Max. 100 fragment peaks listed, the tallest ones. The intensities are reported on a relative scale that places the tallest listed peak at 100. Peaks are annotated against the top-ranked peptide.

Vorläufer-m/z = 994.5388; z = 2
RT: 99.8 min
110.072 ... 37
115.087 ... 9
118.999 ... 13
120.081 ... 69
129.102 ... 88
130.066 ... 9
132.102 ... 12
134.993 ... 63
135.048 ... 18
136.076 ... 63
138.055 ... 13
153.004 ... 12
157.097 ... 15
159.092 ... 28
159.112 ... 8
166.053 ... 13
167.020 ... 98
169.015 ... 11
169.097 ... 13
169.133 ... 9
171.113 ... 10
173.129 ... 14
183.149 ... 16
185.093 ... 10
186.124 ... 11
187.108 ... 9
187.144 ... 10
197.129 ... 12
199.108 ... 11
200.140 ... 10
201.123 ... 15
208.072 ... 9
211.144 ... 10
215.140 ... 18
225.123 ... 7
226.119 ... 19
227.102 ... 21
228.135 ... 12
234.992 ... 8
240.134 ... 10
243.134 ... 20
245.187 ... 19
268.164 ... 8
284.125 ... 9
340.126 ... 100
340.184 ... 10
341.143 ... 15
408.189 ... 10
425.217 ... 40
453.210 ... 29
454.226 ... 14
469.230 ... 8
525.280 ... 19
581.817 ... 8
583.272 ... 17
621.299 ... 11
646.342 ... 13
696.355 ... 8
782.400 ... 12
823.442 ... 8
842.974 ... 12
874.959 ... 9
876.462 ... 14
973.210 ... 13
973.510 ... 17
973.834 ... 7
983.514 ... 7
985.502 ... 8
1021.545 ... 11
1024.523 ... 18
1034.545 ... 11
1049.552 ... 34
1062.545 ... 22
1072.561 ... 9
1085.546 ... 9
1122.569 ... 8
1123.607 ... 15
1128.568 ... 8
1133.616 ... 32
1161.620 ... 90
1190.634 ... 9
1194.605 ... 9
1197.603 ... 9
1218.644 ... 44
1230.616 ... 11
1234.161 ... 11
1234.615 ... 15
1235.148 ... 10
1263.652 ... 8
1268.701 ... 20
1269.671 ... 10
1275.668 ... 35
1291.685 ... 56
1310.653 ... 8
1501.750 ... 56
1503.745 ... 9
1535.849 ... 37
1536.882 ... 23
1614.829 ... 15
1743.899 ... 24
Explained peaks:
132.102: y1
159.092: immonium W
208.072: b2-18
245.187: y2
268.164: int PAV
284.125: int GPE
340.126: b3
340.184: int PEI
341.143: int GGPE
425.217: a4
453.210: b4
469.230: int PEIE
621.299: b6
876.462: b8
1062.545: b9
1133.616: a10
1161.620: b10
1218.644: b11
1268.701: y11
1275.668: b12
1501.750: b14
1535.849: y14
1614.829: b15
1743.899: b16
Top hit: [Gln->pyro-Glu]-QNNLPAVRWVGGPEIELI (prob. 90%)
PTMs: cyclisation to pyroglutamate on the N-terminus | Monoisotopic mass: 1987.0527 Da | Intensity explained: 34% | Bond coverage: 13 of 17 | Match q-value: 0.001 | Source protein: T-complex protein 1 subunit epsilon (CCT5, P48643) | Neutral mass: 1987.063 Da

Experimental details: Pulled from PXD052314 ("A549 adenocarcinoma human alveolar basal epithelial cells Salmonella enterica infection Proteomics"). The study covers Escherichia coli and Homo sapiens. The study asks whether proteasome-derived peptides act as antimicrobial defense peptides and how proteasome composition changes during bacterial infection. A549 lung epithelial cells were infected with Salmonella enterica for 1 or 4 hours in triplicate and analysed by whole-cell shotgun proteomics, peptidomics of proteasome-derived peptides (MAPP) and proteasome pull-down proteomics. The sample: strain: A549; material: cells. Enzyme field: none; sample not digested. Fragmentation: HCD; instrument: Orbitrap Exploris 480.